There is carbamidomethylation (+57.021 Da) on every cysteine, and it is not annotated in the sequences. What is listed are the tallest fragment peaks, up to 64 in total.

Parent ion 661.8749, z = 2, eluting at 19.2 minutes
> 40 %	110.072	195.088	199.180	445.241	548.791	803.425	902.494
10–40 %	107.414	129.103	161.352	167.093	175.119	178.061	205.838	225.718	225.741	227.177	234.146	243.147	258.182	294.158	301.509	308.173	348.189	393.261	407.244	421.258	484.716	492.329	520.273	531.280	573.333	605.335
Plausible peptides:
1. ILGHVTEKPNSK 99%
Modifications: none; Monoisotopic mass: 1321.7354 Da; Mass error: -0.1 ppm; Cleavages seen: 9 of 11; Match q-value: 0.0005; Protein's organism: Streptomyces peucetius; Stretches of unproven order: T6-E7, S11-K12
Ions assigned:
110.07 → H immonium
129.10 → y1-H2O
167.09 → internal GH-CO
195.09 → internal GH
199.18 → a2
227.18 → b2
234.15 → y2
294.16 → internal GHV
308.17 → internal LGH
348.19 → y3
393.26 → a4
421.26 → b4
445.24 → y4
520.27 → y9 2+
548.79 → y10 2+
573.33 → y5
605.34 → y11 2+
803.43 → y7
902.49 → y8

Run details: The origin of the sample is Streptomyces peucetius subsp. caesius. The peptides come from proteins digested with trypsin. The fragmentation method was HCD, and the measurements were made on Q Exactive HF.